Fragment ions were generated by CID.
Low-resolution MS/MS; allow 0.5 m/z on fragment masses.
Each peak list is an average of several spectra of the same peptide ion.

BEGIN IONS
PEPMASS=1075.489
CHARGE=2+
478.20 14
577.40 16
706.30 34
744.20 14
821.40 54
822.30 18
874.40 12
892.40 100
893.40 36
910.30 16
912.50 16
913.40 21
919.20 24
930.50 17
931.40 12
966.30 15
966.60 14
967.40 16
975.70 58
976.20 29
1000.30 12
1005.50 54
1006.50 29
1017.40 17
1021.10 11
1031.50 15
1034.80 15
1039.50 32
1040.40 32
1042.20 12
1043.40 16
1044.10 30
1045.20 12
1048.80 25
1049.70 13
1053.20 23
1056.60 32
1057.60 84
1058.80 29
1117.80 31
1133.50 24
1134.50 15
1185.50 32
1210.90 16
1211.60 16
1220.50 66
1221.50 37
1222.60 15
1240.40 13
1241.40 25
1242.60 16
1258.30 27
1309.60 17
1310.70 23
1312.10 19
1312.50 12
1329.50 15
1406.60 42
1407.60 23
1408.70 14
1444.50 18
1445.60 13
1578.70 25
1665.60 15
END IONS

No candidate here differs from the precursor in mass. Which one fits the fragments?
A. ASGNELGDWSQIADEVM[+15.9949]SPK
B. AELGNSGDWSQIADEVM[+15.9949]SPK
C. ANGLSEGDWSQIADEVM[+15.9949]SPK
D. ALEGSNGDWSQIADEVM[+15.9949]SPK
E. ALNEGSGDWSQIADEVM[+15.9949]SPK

Answer: B
Matched fragment ions of the b and y series: 17 for A, 20 for B, 17 for C, 18 for D and 18 for E.

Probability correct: 0.99
Peaks accounted for: 478.20 [y4], 577.40 [y5], 706.30 [y6], 744.20 [b8], 821.40 [y7], 822.30 [y7 isotope], 874.40 [y8-H2O], 892.40 [y8], 893.40 [y8 isotope], 913.40 [b9-NH3], 930.50 [b9], 931.40 [b9 isotope], 975.70 [y18++], 1000.30 [b10-NH3], 1005.50 [y9], 1006.50 [y9 isotope], 1017.40 [b10], 1133.50 [y10], 1134.50 [y10 isotope], 1220.50 [y11], 1221.50 [y11 isotope], 1312.50 [b13-NH3], 1329.50 [b13], 1406.60 [y12], 1407.60 [y12 isotope], 1444.50 [b14], 1445.60 [b14 isotope], 1578.70 [y14], 1665.60 [y15]